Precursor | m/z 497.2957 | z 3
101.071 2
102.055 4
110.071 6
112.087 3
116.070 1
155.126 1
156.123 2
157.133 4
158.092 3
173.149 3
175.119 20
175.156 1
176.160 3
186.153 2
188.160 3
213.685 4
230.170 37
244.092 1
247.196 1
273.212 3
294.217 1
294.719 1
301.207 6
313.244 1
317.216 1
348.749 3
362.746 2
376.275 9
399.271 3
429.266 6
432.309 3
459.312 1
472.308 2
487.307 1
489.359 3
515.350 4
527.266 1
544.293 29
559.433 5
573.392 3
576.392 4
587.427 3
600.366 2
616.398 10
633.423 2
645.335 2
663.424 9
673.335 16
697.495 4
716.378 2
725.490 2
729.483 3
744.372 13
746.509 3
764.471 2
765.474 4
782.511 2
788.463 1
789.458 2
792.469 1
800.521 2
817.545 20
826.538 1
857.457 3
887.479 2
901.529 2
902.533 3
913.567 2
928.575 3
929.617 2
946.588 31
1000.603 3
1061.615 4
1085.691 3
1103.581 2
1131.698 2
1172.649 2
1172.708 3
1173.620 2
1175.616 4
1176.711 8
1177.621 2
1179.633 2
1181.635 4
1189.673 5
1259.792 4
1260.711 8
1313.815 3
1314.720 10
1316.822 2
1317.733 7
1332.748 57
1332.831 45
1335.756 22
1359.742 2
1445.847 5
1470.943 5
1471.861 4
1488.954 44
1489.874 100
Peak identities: 175.119 [y1], 633.423 [y3], 317.216 [y3(2+)], 746.509 [y4], 817.545 [y5], 946.588 [y6], 1061.615 [y7], 1189.673 [y8], 301.207 [b1], 429.266 [b2], 544.293 [b3], 673.335 [b4], 744.372 [b5], 857.457 [b6], 158.092 [y1-17], 515.350 [y2-17], 616.398 [y3-17], 729.483 [y4-17], 800.521 [y5-17], 928.575 [y6-18], 1172.649 [y8-17], 527.266 [b3-17], 273.212 [a1], 645.335 [a4], 716.378 [a5], 1489.874 [p], 101.071 [imm Q], 102.055 [imm E], 112.087 [imm R-17], 230.170 [cleaved tag]
Call: [+229.1629]-AQDEALTK[+229.1629]R
Posterior probability: 99%
Formula: C58[13C]8H114N16[15N]2O20; Mass error: -0.9 ppm; Backbone bonds with an ion: 7 of 8; Protein's organism: Homo sapiens; Neutral mass: 1488.865 Da; Order not fixed by the main ion series: T7-K8

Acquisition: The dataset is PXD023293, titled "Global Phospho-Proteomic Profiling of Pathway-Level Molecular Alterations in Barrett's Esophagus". The sample was sourced from Homo sapiens. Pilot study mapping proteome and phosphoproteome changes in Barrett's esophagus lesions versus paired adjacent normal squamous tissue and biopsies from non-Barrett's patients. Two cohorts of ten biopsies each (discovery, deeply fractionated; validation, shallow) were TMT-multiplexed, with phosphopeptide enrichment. Sample details: material: esophageal biopsy; multiplexed: Barrett's esophagus, paired adjacent normal and non-Barrett's control biopsies. Enzyme used for proteolysis: trypsin. Instrument used: Q Exactive HF-X. Fragment m/z values are singly charged equivalents where a charge could be assigned, and as recorded otherwise.